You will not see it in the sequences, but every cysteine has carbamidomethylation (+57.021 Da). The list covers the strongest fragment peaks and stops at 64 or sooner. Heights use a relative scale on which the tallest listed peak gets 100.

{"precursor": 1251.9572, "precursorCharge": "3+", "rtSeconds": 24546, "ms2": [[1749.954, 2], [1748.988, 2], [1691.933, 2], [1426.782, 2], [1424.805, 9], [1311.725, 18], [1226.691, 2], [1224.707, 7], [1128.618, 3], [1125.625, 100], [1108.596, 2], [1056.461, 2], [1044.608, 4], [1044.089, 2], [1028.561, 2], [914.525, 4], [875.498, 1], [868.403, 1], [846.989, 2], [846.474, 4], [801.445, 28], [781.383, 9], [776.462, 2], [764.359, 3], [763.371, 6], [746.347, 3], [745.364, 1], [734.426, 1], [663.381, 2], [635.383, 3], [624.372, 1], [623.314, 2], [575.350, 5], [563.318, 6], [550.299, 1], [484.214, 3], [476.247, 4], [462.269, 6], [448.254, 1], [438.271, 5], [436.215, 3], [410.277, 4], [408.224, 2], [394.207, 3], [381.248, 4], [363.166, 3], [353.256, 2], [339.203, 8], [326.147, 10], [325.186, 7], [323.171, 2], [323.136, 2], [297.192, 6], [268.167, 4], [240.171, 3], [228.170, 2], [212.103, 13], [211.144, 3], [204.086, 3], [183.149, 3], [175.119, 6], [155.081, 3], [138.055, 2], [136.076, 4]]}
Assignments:
* 175.12 = y1
* 462.27 = y4
* 575.35 = y5
* 801.45 = y7
* 914.53 = y8
* 1028.56 = y9
* 1125.63 = y10
* 563.32 = y10 2+
* 1224.71 = y11
* 1311.73 = y12
* 1424.81 = y13
* 846.47 = y16 2+
* 1748.99 = y17
* 1044.09 = y20 2+
* 484.21 = b5
* 781.38 = b8
* 868.40 = b9
* 1056.46 = b11
* 1108.60 = y10-NH3
* 763.37 = b8-H2O
* 764.36 = b8-NH3
* 155.08 = int GP
* 183.15 = int PL-CO
* 211.14 = int PL
* 212.10 = int PN
* 268.17 = int PGL
* 325.19 = int PNL
* 326.15 = int PNN
* 339.20 = int PLQ
* 381.25 = int PGLL
* 550.30 = int PLQGPG
* 623.31 = int PNNPTV
* 136.08 = imm Y
What it could be:
  SAPNNPTVSGMSDMDYPLQGPGLLSVPNLPEISSIR [90%]
PTMs: none
Molecular formula: C162H261N43O55S2
Calculated monoisotopic mass: 3752.8390 Da
Error: +2.9 ppm
From protein: Nuclear pore complex protein Nup155 (NUP155, O75694)
Position in protein: 50-85
Order not shown by the fragments: S1-N5, P6-V8, G10-M11, S12-Y16, P17-Q19, P21-L23, P30-E31, S33-I35

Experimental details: This one is from Homo sapiens. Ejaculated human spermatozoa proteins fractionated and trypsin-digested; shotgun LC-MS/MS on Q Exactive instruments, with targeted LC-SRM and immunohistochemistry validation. Recorded for this sample: material: ejaculated spermatozoa. Fragmentation: HCD.